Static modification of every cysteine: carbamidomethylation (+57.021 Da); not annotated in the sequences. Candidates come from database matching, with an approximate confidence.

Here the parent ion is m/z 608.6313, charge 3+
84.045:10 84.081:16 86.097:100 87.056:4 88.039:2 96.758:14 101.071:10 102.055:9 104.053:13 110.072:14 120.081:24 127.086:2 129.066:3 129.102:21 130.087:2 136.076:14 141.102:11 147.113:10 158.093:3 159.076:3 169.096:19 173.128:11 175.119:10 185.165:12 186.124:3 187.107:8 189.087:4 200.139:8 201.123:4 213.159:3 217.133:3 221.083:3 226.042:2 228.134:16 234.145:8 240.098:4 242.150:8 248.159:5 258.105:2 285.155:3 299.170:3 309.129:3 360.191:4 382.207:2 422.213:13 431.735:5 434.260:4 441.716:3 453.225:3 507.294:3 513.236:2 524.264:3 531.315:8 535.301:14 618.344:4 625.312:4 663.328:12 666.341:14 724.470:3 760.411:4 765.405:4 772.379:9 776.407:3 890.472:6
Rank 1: INAFTEGGDGPFSPTVSK (confidence 99%)
Mods: none | Calculated mass: 1822.8737 Da | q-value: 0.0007 | Order not fixed by the main ion series: I1-N2, F4-G10, T15-V16
Fragment matches:
84.045 10 imm(E-H2O)
84.081 16 imm(K-NH3)
86.097 100 imm(L/I)
87.056 4 imm(N)
88.039 2 imm(D)
96.758 14 ?
101.071 10 ?
102.055 9 imm(E)
104.053 13 ?
110.072 14 ?
120.081 24 imm(F)
127.086 2 ?
129.066 3 ?
129.102 21 y1-H2O+
130.087 2 y1-NH3+
136.076 14 ?
141.102 11 ?
147.113 10 y1+
158.093 3 ?
159.076 3 ?
169.096 19 ?
173.128 11 ?
175.119 10 ?
185.165 12 ?
186.124 3 ?
187.107 8 ?
189.087 4 ?
200.139 8 a2+
201.123 4 ?
213.159 3 ?
217.133 3 ?
221.083 3 ?
226.042 2 ?
228.134 16 b2+
234.145 8 y2+
240.098 4 ?
242.150 8 ?
248.159 5 ?
258.105 2 ?
285.155 3 ?
299.170 3 b3+
309.129 3 ?
360.191 4 ?
382.207 2 ?
422.213 13 ?
431.735 5 y8++
434.260 4 y4+
441.716 3 ?
453.225 3 ?
507.294 3 ?
513.236 2 ?
524.264 3 ?
531.315 8 y5+
535.301 14 ?
618.344 4 y6+
625.312 4 ?
663.328 12 ?
666.341 14 ?
724.470 3 ?
760.411 4 ?
765.405 4 y7+
772.379 9 ?
776.407 3 ?
890.472 6 ?

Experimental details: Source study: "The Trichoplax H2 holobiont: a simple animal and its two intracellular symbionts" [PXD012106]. organism=Trichoplax sp. H2. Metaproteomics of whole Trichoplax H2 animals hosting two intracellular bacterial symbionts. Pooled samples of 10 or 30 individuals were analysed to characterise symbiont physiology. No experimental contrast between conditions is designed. Sample details: material: whole animals. Digestion protease: trypsin. Fragmentation by HCD; spectra measured on Q Exactive.